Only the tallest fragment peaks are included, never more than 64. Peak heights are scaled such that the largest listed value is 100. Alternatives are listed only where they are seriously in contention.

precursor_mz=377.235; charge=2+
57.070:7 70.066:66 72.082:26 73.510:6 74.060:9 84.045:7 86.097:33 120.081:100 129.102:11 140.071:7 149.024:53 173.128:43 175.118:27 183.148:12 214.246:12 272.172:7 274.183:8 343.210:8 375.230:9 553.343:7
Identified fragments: 175.12 y1 +R; 272.17 y2 +P; 343.21 y3 +A; 553.34 y5 +PL; 74.06 a1; 173.13 a2; 70.07 imm(P); 72.08 imm(V); 86.10 imm(L/I)
Peptide: TVPLAPR
Estimated confidence: 98%
Alternatives: -
Formula: C34H60N10O9; Calculated monoisotopic mass: 752.4545 Da; Matched intensity: 50%; Bonds covered: 4 of 6; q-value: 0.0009; Measured neutral mass: 752.455 Da; Residues the ladder does not order: T1-V2, P3-L4

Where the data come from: This one is from Microbacterium sp. LEw-1055. Sample details: strain: Viu22. The sample was digested using trypsin. The instrument was Q Exactive HF.